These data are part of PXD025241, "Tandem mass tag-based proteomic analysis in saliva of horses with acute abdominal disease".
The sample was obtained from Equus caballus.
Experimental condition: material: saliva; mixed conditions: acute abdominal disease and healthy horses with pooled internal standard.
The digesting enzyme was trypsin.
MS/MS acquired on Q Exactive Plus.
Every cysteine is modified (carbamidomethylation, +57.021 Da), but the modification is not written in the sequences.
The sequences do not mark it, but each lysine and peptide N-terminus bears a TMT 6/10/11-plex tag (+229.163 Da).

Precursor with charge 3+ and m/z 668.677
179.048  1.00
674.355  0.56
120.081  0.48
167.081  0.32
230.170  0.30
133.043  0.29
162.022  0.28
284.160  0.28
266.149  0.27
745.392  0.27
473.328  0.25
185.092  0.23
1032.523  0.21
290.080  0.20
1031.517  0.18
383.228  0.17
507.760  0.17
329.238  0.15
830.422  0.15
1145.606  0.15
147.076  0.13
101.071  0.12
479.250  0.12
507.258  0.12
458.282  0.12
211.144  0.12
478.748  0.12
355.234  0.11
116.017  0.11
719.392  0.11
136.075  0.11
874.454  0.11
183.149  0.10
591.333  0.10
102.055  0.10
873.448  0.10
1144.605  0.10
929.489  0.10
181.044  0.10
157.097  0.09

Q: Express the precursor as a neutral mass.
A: It is 2003.009 Da, since (m/z − 1.00728) × 3 gives that value.

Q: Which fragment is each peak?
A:
179.048 → y(1)
329.238 → b(1)
458.282 → b(2)
674.355 → b(4)
745.392 → b(5)
873.448 → b(6)
1031.517 → b(8)
1144.605 → b(9)
290.080 → y(2)-H2O
266.149 → int. PSV-H2O
284.160 → int. PSV
383.228 → int. PSVV
101.071 → imm(Q)
102.055 → imm(E)
133.043 → imm(C(cam))
230.170 → tag ion
874.454 → b(6) isotope
1032.523 → b(8) isotope
1145.606 → b(9) isotope

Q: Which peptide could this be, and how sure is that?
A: VETDAQTGLPSVVLGEC (confidence 99%)

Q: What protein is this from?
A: BPI fold containing family A member 2 (BPIFA2, F7DU87), residues 158 to 174; number of other genes with the same peptide: 1.